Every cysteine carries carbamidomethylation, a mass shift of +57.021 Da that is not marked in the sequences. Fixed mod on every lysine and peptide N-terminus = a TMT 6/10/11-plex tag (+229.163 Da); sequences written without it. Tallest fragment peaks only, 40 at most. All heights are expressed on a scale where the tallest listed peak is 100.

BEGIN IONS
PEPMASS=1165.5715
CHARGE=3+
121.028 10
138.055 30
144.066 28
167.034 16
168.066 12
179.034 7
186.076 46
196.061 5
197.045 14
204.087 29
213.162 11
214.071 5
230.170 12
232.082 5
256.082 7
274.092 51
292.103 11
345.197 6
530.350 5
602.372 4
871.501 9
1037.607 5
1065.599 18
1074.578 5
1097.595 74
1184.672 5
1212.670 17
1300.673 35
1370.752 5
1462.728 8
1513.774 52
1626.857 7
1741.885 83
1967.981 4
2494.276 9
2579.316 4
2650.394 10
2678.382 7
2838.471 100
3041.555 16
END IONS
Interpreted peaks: 871.501 y9, 1097.595 y11 +PE, 2494.276 y20, 345.197 b1 +D, 1065.599 b5, 1212.670 b6 +F, 1513.774 b8 +WD, 1626.857 b9 +L, 1741.885 b10 +D, 1967.981 b12 +PE, 2579.316 b18, 2678.382 b19 +V, 1037.607 a5, 1184.672 a6, 2650.394 a19, 138.055 ox HexNAc fragment, 144.066 ox HexNAc fragment, 168.066 ox HexNAc-2H2O, 186.076 ox HexNAc-H2O, 204.087 ox HexNAc, 274.092 ox NeuAc-H2O, 292.103 ox NeuAc, 2838.471 Y0, 3041.555 Y1, 230.170 intact tag
Candidate: DKFSEFWDLDPEVRPTSAVAA with O-linked sugar of composition HexNAc1Hex1NeuAc1 (+656.228 Da) (unlocalised) - 90%

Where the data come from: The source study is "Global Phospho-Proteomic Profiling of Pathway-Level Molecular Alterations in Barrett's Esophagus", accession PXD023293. Sample origin: Homo sapiens. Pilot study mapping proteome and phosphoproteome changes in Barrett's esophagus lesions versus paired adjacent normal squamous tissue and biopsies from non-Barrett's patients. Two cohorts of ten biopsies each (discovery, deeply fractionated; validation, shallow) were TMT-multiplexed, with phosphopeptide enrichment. Sample details: material: esophageal biopsy; multiplexed: Barrett's esophagus, paired adjacent normal and non-Barrett's control biopsies. Protease used: trypsin. The measurements were made on Q Exactive HF-X. The software merged each recognised isotope cluster into one peak at charge 1.